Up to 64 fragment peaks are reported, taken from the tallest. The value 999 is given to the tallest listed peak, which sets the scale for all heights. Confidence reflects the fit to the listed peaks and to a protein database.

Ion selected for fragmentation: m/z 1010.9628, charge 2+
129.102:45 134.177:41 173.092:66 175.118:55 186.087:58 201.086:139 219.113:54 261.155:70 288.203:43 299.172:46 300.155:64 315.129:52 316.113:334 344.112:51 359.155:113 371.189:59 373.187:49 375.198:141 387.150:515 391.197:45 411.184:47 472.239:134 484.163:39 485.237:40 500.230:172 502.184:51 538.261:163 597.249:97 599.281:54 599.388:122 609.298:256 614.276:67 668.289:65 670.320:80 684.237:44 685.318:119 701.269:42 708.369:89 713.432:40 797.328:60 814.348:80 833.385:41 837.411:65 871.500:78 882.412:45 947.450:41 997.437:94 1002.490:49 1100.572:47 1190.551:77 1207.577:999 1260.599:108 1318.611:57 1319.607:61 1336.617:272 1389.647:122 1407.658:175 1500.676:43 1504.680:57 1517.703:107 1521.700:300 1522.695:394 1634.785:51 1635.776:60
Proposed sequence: AEDAINAEPLC(cam)EVAYNNK, firm, 99%
Modified residues: carbamidomethylation on C11
Calculated monoisotopic mass: 2019.9208 Da
Intensity explained: 81%
Bond coverage: 14 of 17
Neutral mass: 2019.911 Da
Order taken from the database: A1-E2, P9-L10, N17-K18
Matched peaks: 129.102 y1-H2O, 173.092 a2, 186.087 int(NA), 201.086 b2, 261.155 y2, 299.172 int(AIN), 300.155 int(DAI), 315.129 int(NAE), 316.113 b3, 359.155 a4, 375.198 y3, 387.150 b4, 472.239 a5, 500.230 b5, 538.261 y4, 597.249 b6-NH3, 599.281 int(PLC(cam)EV), 609.298 y5, 614.276 b6, 668.289 b7-NH3, 670.320 int(PLC(cam)EVA), 685.318 b7, 708.369 y6, 797.328 b8-NH3, 814.348 b8, 837.411 y7, 997.437 y8, 1190.551 y10-NH3, 1207.577 y10, 1318.611 y11-H2O, 1319.607 y11-H2O isotope, 1336.617 y11, 1389.647 y12-H2O, 1407.658 y12, 1504.680 y13-NH3, 1521.700 y13, 1522.695 y13 isotope, 1634.785 y14, 1635.776 y14 isotope

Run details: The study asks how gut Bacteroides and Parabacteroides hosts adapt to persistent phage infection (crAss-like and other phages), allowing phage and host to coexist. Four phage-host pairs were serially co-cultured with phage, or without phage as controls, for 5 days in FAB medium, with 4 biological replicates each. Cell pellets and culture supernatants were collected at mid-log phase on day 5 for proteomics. The digest was prepared with trypsin. Instrument: Orbitrap Exploris 480 (fragmentation by HCD).